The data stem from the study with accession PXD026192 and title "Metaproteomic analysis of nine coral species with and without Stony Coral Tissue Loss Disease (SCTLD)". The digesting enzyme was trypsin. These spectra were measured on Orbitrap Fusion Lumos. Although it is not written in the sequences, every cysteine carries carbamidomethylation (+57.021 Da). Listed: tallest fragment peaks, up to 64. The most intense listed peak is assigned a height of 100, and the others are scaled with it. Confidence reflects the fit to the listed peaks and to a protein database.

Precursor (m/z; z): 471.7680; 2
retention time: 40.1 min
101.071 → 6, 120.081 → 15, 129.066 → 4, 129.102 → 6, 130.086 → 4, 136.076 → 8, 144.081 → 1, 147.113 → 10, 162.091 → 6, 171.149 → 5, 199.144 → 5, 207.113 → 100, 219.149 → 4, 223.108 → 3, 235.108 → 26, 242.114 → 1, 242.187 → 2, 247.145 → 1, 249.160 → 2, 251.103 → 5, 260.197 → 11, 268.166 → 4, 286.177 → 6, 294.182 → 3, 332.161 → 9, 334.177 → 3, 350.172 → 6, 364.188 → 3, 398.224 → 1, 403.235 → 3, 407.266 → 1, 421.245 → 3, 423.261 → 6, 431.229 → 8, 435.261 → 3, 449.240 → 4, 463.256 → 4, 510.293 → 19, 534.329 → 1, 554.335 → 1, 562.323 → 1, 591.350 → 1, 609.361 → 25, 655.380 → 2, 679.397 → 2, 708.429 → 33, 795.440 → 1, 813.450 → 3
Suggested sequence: SFVVSYIK
Chance of being right: 99%
Competing matches: nothing close
PTMs: none; Molecular formula: C46H71N9O12; Theoretical neutral mass: 941.5222 Da; Bonds covered: 6 of 7; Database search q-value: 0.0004; Residues the ladder does not order: S1-F2
Fragment matches:
m/z 120.081: imm F
m/z 129.102: y(1)-H2O
m/z 130.086: y(1)-NH3
m/z 136.076: imm Y
m/z 147.113: y(1)
m/z 171.149: int VV-CO
m/z 199.144: int VV
m/z 207.113: a(2)
m/z 219.149: int FV-CO
m/z 223.108: int SY-CO
m/z 235.108: b(2)
m/z 242.187: y(2)-H2O
m/z 247.145: int FV
m/z 251.103: int SY
m/z 260.197: y(2)
m/z 268.166: int VVS-H2O
m/z 286.177: int VVS
m/z 332.161: int VSY-H2O
m/z 334.177: b(3)
m/z 350.172: int VSY
m/z 364.188: int SYI
m/z 423.261: y(3)
m/z 449.240: int VVSY
m/z 463.256: parent-NH3++
m/z 510.293: y(4)
m/z 591.350: y(5)-H2O
m/z 609.361: y(5)
m/z 708.429: y(6)